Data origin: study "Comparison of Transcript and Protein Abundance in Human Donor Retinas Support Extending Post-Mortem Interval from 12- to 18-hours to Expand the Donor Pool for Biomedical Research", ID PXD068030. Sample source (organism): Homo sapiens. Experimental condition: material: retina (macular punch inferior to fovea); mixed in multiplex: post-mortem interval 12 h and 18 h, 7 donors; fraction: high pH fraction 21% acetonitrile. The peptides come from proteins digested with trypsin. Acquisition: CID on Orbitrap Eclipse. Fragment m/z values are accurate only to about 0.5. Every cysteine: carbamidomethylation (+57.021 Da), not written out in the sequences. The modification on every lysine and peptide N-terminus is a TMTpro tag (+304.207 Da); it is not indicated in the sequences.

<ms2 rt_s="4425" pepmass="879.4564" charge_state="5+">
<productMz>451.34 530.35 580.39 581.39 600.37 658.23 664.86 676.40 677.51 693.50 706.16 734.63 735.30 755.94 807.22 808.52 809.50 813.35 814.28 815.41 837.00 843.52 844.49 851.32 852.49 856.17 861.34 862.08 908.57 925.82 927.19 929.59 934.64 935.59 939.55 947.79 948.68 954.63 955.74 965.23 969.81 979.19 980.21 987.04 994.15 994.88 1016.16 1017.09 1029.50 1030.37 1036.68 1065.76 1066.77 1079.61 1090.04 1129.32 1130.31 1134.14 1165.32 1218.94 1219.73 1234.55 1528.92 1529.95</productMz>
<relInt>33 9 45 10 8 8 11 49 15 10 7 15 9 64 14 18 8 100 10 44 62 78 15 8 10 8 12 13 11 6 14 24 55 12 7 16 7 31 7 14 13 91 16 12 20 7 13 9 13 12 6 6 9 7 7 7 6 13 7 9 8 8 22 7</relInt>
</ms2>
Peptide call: AAASAPPEEAESAQASLAPKPQEDELDSWDLEK 90%
Modifications: only the fixed ones; Monoisotopic mass: 4392.2431 Da; Precursor mass error: +0.6 ppm; Precursor neutral mass: 4392.246 Da; Residues whose order the peaks leave open: A1-A5, P6-A10, S12-Q14, S16-L17, P19-K20, P21-W29
Fragment annotation:
451.34: y1
580.39: y2
581.39: y2 M+1
600.37: b10²⁺
664.86: b11²⁺
676.40: b5
677.51: b5 M+1
693.50: y3
808.52: y4
809.50: y4 M+1
837.00: y16³⁺
843.52: b15²⁺
852.49: b7-H2O
927.19: y19³⁺
934.64: b17-H2O²⁺
954.63: y13²⁺
979.19: b18²⁺
1065.76: y23³⁺